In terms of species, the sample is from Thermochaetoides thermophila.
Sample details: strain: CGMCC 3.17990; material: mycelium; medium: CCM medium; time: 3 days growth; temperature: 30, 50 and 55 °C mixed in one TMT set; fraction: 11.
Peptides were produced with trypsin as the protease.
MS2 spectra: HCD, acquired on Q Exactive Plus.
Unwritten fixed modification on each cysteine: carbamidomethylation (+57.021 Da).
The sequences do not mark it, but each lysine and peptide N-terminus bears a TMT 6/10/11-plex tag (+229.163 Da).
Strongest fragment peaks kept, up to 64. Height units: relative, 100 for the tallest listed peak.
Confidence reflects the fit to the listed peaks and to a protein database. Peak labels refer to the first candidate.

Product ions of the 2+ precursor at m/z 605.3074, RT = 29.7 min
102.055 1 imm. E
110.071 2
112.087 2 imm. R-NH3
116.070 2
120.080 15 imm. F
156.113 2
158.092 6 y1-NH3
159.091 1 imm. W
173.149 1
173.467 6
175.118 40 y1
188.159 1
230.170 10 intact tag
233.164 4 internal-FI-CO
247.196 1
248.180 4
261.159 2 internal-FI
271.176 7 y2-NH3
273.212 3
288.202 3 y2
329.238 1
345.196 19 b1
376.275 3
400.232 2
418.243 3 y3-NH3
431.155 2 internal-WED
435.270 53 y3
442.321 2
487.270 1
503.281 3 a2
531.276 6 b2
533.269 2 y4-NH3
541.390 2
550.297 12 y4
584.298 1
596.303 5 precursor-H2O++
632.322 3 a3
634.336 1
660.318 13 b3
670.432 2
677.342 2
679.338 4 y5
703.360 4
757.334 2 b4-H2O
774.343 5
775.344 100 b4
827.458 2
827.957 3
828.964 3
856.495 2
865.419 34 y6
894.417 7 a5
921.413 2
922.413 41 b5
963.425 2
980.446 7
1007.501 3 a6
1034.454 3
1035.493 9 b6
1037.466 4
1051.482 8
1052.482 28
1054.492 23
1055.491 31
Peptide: DWEDFIR (confidence 0.99)
Modified residues: only the fixed ones
Monoisotopic mass: 1208.6029 Da
Bonds covered: 6 of 6
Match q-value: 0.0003
Order not shown by the fragments: none